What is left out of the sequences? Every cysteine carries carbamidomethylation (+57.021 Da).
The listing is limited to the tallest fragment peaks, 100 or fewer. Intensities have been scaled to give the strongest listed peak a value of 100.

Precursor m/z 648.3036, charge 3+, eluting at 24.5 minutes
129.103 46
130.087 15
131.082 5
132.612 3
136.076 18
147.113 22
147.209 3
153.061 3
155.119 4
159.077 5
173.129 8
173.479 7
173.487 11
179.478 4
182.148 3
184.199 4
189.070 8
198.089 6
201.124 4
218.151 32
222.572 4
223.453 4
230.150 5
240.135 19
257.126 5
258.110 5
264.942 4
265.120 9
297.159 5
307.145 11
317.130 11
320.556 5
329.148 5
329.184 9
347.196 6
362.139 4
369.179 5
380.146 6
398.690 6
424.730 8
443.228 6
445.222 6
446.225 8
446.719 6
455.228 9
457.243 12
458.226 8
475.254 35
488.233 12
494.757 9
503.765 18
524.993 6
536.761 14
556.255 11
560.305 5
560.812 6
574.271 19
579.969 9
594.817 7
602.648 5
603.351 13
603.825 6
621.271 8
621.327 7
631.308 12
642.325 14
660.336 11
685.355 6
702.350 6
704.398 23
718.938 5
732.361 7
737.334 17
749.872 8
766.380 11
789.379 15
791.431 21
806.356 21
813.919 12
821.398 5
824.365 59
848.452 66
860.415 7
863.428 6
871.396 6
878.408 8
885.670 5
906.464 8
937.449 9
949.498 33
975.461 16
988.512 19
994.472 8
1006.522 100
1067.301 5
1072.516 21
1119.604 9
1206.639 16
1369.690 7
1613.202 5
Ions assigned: 129.103 = y1-H2O+, 147.113 = y1+, 1072.516 = y10+, 240.135 = b2-H2O+, 975.461 = y9+, 130.087 = y1-NH3+, 536.761 = y10++, 488.233 = y9++, 307.145 = y2+, 329.184 = b3+, 878.408 = y8+, 621.271 = y5+, 871.396 = b8+, 230.150 = a2+
Proposed peptide: EKADNNQAPPGSIAQDCK
Match confidence: very likely, 90%
Precursor mass error: +2.0 ppm | Cleavages seen: 7 of 17 | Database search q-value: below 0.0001 | Organism: Homo sapiens | Stretches of unproven order: E1-A3, D4-A8, G11-I13, A14-D16

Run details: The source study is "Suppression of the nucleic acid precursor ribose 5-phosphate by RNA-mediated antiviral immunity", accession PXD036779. This one is from Homo sapiens. Sample conditions: strain: HEK293 (PKR suppressed); material: cells; time: 48 h after transfection; extract: GFP-Trap pull-down, tryptic digest. Enzymatic digestion was performed using trypsin. MS/MS acquired on Orbitrap Fusion.